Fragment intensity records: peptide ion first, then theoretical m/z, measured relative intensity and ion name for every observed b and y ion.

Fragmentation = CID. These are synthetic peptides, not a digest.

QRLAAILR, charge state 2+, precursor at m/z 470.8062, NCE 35
1) 175.119 <646> y_1
2) 235.148 <10> b_4 2+
3) 236.666 <8> y_4 2+
4) 272.184 <42> y_5 2+
5) 285.167 <187> b_2
6) 288.203 <193> y_2
7) 327.208 <32> b_6 2+
8) 328.726 <19> y_6 2+
9) 398.251 <95> b_3
10) 401.287 <201> y_3
11) 406.777 <203> y_7 2+
12) 469.288 <1> b_4
13) 472.324 <16> y_4
14) 540.325 <279> b_5
15) 543.361 <518> y_5
16) 653.409 <769> b_6
17) 656.445 <999> y_6
18) 766.493 <865> b_7
19) 812.547 <41> y_7

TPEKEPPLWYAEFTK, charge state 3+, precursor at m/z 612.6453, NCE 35
1) 198.118 <1> y_3 2+
2) 199.108 <35> b_2
3) 228.626 <3> b_4 2+
4) 248.160 <18> y_2
5) 262.639 <3> y_4 2+
6) 293.148 <2> b_5 2+
7) 298.158 <4> y_5 2+
8) 328.150 <24> b_3
9) 341.674 <16> b_6 2+
10) 379.690 <96> y_6 2+
11) 390.200 <95> b_7 2+
12) 395.229 <59> y_3
13) 446.742 <375> b_8 2+
14) 456.245 <42> b_4
15) 472.729 <300> y_7 2+
16) 524.271 <166> y_4
17) 529.271 <5> y_8 2+
18) 539.782 <544> b_9 2+
19) 577.798 <46> y_9 2+
20) 585.288 <67> b_5
21) 595.309 <627> y_5
22) 621.314 <67> b_10 2+
23) 626.324 <128> y_10 2+
24) 656.832 <121> b_11 2+
25) 682.341 <36> b_6
26) 721.354 <61> b_12 2+
27) 754.893 <45> y_12 2+
28) 758.372 <999> y_6
29) 779.393 <7> b_7
30) 794.888 <50> b_13 2+
31) 819.414 <219> y_13 2+
32) 845.412 <49> b_14 2+
33) 867.940 <94> y_14 2+
34) 892.477 <382> b_8
35) 944.451 <480> y_7
36) 1057.535 <45> y_8
37) 1078.557 <70> b_9
38) 1154.588 <12> y_9
39) 1241.620 <3> b_10
40) 1251.641 <9> y_10
41) 1380.683 <2> y_11
42) 1441.700 <1> b_12

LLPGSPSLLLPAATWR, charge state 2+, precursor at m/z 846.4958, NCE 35
1) 324.228 <2> b_3
2) 361.198 <3> y_2
3) 381.250 <1> b_4
4) 462.246 <6> y_3
5) 464.274 <2> y_8 2+
6) 468.282 <16> b_5
7) 533.283 <6> y_4
8) 564.332 <4> y_10 2+
9) 565.334 <3> b_6
10) 604.320 <4> y_5
11) 612.859 <8> y_11 2+
12) 652.366 <11> b_7
13) 656.375 <2> y_12 2+
14) 701.373 <90> y_6
15) 733.412 <999> y_14 2+
16) 765.451 <26> b_8
17) 789.954 <9> y_15 2+
18) 814.457 <53> y_7
19) 878.535 <15> b_9
20) 927.541 <23> y_8
21) 991.619 <49> b_10
22) 1040.625 <6> y_9
23) 1088.671 <42> b_11
24) 1127.657 <11> y_10
25) 1159.708 <25> b_12
26) 1224.710 <75> y_11
27) 1230.746 <6> b_13
28) 1311.742 <3> y_12
29) 1331.793 <2> b_14
30) 1368.763 <5> y_13
31) 1465.816 <13> y_14
32) 1517.873 <8> b_15

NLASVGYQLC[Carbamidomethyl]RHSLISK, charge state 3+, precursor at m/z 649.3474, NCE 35
1) 228.134 <57> b_2
2) 234.145 <1> y_2
3) 299.171 <31> b_3
4) 347.229 <5> y_3
5) 386.203 <16> b_4
6) 420.756 <6> y_7 2+
7) 460.313 <7> y_4
8) 485.272 <27> b_5
9) 542.293 <10> b_6
10) 547.345 <9> y_5
11) 557.313 <20> y_9 2+
12) 621.343 <99> y_10 2+
13) 684.404 <8> y_6
14) 702.874 <31> y_11 2+
15) 705.357 <5> b_7
16) 731.385 <217> y_12 2+
17) 743.865 <29> b_13 2+
18) 780.919 <95> y_13 2+
19) 824.435 <371> y_14 2+
20) 833.415 <11> b_8
21) 840.505 <2> y_7
22) 859.954 <999> y_15 2+
23) 900.465 <10> b_16 2+
24) 916.496 <29> y_16 2+
25) 946.499 <4> b_9
26) 1000.536 <7> y_8
27) 1113.620 <3> y_9